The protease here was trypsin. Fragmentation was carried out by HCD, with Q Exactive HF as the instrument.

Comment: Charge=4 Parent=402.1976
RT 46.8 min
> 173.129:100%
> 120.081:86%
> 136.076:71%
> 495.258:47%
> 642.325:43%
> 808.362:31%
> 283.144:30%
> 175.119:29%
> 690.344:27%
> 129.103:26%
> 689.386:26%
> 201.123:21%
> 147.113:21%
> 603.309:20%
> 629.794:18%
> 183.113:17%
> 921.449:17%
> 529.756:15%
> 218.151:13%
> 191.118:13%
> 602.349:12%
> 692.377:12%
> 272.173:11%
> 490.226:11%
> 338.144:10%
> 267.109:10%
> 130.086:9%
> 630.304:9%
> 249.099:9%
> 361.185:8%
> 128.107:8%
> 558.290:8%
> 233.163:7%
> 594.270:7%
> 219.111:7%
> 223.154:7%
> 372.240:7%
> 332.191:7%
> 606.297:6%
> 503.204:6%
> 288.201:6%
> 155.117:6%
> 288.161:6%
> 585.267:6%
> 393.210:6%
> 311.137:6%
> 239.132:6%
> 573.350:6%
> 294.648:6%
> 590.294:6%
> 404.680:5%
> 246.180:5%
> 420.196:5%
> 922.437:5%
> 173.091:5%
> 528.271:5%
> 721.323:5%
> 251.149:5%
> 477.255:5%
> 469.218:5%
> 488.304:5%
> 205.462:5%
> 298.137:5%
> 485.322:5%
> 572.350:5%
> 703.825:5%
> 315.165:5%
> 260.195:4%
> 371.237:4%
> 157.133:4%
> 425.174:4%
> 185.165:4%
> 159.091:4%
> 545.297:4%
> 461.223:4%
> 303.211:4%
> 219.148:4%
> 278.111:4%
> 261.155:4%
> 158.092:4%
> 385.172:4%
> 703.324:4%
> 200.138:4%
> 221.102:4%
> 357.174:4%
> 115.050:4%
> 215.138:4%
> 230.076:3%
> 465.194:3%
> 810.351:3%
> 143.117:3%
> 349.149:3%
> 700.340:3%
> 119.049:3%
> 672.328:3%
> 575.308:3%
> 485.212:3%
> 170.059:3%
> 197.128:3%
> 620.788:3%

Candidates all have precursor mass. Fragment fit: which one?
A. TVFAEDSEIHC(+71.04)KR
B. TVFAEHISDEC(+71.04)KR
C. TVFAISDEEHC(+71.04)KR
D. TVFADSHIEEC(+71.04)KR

TVFAEHISDEC(+71.04)KR, choice B. Matched ions (b and y): 12 for A, 17 for B, 10 for C and 11 for D.

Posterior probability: 0.90
Matched peaks:
- 120.081: imm. F
- 158.092: y1-NH3
- 173.129: a2
- 175.119: y1
- 183.113: b2-H2O
- 201.123: b2
- 239.132: y3++
- 294.648: y4-H2O++
- 303.211: y2
- 338.144: internal AEH
- 404.680: y6++
- 420.196: y10+++
- 461.223: y7++
- 469.218: y11+++
- 477.255: y3
- 485.212: internal FAEH
- 529.756: y8++
- 585.267: y9-H2O++
- 594.270: y9++
- 606.297: y4
- 620.788: y10-H2O++
- 629.794: y10++
- 703.324: y11++
- 703.825: y11++ iso1
- 721.323: y5
- 808.362: y6
- 921.449: y7